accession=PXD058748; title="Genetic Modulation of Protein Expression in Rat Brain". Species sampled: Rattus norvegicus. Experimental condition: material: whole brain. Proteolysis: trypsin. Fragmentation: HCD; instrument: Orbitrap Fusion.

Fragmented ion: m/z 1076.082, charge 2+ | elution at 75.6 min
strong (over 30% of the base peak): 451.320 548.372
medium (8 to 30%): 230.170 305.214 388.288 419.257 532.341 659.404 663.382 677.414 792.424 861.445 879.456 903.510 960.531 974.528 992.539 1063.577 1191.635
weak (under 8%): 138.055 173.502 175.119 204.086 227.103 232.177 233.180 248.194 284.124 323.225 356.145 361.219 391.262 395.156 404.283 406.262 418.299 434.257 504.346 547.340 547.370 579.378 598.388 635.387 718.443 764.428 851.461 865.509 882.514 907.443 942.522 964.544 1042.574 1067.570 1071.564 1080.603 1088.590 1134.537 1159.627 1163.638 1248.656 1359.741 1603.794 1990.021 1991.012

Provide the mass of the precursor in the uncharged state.
Result 2150.149 Da; calc: (m/z − 1.00728) × 2.

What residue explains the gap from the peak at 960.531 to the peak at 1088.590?
Between the peaks lies a gap of 128.059, matching glutamine (Q), for which the residue mass is 128.059.

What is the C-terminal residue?
K, that is, lysine.

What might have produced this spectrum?
(+304.21)-NLMESLAQGPEEPK(+304.21) [secure]

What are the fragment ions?
451.32 = y1 +K(+304.21); 548.37 = y2 +P; 677.41 = y3 +E; 903.51 = y5 +PE; 960.53 = y6 +G; 1088.59 = y7 +Q; 1159.63 = y8 +A; 1359.74 = y10 +SL; 419.26 = b1 +(+304.21)-N; 532.34 = b2 +L; 663.38 = b3 +M; 792.42 = b4 +E; 879.46 = b5 +S; 992.54 = b6 +L; 1063.58 = b7 +A; 1191.64 = b8 +Q; 1248.66 = b9 +G; 1603.79 = b12 +PEE; 659.40 = y3-H2O; 942.52 = y6-H2O; 1071.56 = y7-NH3; 861.45 = b5-H2O; 974.53 = b6-H2O; 391.26 = a1; 504.35 = a2; 635.39 = a3; 764.43 = a4; 851.46 = a5; 964.54 = a6; 1163.64 = a8; 1067.57 = prec-NH3²⁺; 227.10 = PE internal; 284.12 = GPE internal; 356.15 = PEE internal; 305.21 = intact tag

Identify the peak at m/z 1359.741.
The peak at m/z 1359.741 is assigned to y10, which represents the last 10 residues (SLAQGPEEPK), charge 1+.